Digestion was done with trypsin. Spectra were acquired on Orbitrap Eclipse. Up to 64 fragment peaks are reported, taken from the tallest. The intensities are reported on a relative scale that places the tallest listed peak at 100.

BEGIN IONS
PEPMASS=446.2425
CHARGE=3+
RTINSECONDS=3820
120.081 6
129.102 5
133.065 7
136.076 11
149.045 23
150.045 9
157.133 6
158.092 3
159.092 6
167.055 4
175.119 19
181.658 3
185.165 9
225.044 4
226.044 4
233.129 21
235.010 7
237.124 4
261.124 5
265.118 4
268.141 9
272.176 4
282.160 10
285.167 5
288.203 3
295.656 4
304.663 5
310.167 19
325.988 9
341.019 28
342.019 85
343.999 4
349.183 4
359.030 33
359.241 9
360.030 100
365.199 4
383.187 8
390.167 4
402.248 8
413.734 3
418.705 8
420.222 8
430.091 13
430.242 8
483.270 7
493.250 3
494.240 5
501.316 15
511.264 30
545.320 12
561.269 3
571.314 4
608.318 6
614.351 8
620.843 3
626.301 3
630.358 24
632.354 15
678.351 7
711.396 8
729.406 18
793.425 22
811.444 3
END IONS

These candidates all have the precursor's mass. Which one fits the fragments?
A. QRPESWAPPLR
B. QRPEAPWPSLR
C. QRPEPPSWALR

C. Matched b and y ions stand at 5 for A, 5 for B and 11 for C.

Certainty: 0.99
Identified fragments: {"y1": 175.119, "y2": 288.203, "y3": 359.241, "y4": 545.320, "y5": 632.354, "y6": 729.406, "y7 2+": 413.734, "b2": 285.167, "b4": 511.264, "b5": 608.318, "b5 2+": 304.663, "y1-NH3": 158.092, "y6-H2O": 711.396, "b2-NH3": 268.141, "b4-H2O": 493.250, "b4-NH3": 494.240, "b5-H2O 2+": 295.656, "a4": 483.270, "imm. W": 159.092}